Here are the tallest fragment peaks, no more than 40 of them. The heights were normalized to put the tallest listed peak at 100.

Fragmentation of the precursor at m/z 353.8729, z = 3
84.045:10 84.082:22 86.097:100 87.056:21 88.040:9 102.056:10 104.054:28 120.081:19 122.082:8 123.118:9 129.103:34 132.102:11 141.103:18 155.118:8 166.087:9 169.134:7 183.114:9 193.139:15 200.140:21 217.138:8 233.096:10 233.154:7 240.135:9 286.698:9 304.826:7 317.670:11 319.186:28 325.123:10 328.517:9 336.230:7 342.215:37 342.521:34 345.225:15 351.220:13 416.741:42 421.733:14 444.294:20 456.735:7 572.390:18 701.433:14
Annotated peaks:
- 84.045: Imm-E-H2O
- 84.082: Imm-K-NH3
- 86.097: Imm-L/I
- 87.056: a1
- 102.056: Imm-E
- 104.054: Imm-M
- 132.102: y1
- 200.140: a2
- 286.698: y5++
- 342.215: y6-H2O++
- 345.225: y3
- 351.220: y6++
- 416.741: y7++
- 444.294: y4
- 572.390: y5
- 701.433: y6
What it could be: {"NLMEKVRGL": "confident"}
PTMs: none
Precursor error: +5.9 ppm
Intensity explained: 56%
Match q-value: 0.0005
From protein: Protein lin-52 homolog (LIN52, Q52LA3)
Location: 79-87
Species: Homo sapiens
Precursor neutral mass: 1058.597 Da
Residues the ladder does not order: N1-L2, R7-G8

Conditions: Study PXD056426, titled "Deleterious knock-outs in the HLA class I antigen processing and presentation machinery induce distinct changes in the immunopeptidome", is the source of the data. organism=Homo sapiens. Recorded for this sample: strain: HAP1; material: cultured cells; extract: HLA class I immunopeptides (W6/32 immunoprecipitation). There was no protease digestion in this experiment. Instrument: Q Exactive HF (fragmentation by HCD).